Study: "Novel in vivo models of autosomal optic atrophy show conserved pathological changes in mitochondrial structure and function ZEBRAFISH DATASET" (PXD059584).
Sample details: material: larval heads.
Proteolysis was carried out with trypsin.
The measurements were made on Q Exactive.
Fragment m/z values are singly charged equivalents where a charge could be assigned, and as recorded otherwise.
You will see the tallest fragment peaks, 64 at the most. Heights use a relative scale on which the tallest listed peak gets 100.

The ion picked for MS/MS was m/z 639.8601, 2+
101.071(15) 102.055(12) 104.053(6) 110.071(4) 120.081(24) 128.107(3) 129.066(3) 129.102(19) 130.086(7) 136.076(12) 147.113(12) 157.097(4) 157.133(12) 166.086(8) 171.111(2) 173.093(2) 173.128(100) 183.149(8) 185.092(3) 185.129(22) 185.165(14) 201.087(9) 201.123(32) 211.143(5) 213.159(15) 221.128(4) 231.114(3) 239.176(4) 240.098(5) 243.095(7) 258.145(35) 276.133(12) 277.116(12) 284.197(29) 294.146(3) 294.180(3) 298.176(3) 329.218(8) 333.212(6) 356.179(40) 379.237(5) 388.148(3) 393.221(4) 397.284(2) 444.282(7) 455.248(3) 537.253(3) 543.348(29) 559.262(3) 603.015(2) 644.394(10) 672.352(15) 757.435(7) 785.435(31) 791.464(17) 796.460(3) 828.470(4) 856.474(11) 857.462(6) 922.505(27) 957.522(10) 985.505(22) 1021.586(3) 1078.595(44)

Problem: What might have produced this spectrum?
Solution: TVGVMFTPLSVK (prob. 0.99)

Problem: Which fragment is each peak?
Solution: a2 = 173.128, y10 = 1078.595, b3 = 258.145, b2 = 201.123, y5 = 543.348, y8 = 922.505, Imm-F = 120.081, y1-H2O = 129.102, y7 = 791.464, y1 = 147.113, y6 = 644.394, internal PL-CO = 183.149, y1-NH3 = 130.086, Imm-M = 104.053, y3 = 333.212, internal PL = 211.143, internal VG = 157.097, internal PLS = 298.176, internal VM = 231.114

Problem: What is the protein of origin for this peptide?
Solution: Eukaryotic translation initiation factor 3 subunit F (eif3f, A0A8M1NXK7), residues 143 to 154.

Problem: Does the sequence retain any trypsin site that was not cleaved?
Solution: It has none.